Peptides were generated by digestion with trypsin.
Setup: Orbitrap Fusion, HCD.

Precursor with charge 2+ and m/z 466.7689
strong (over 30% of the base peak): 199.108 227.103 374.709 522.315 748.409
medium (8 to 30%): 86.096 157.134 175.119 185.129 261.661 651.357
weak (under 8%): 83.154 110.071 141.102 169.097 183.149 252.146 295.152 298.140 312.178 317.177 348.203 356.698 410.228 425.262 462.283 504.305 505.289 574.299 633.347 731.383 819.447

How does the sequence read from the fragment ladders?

For the precursor at m/z 466.7689 in charge state 2+, the neutral mass is 931.523 Da.

y series, C-terminal end first, starting from the mass of water plus a proton (19.018):
y1 175.119: +156.101 = R
y2 312.178: +137.059 = H
y3 425.262: +113.084 = L/I
y4 522.315: +97.053 = P
y5 651.357: +129.042 = E
y6 748.409: +97.052 = P
y7 819.447: +71.038 = A
Going from the last y ion to the whole peptide (MH+): 113.08 = L/I

The assignment is IAPEPLHR, and calculation gives its mass as 931.524 Da. These steps cannot tell L from I.

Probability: 99%
Peak annotations: 86.096 is Imm-L/I, 110.071 is Imm-H, 141.102 is AP-CO internal, 157.134 is a2, 169.097 is AP internal, 175.119 is y1, 185.129 is b2, 199.108 is PE-CO internal, 227.103 is PE internal, 261.661 is y4^2, 295.152 is y2-NH3, 298.140 is APE internal, 312.178 is y2, 317.177 is y5-H2O^2, 348.203 is PLH internal, 374.709 is y6^2, 410.228 is y7^2, 425.262 is y3, 504.305 is y4-H2O, 505.289 is y4-NH3, 522.315 is y4, 574.299 is PEPLH internal, 633.347 is y5-H2O, 651.357 is y5, 731.383 is y6-NH3, 748.409 is y6, 819.447 is y7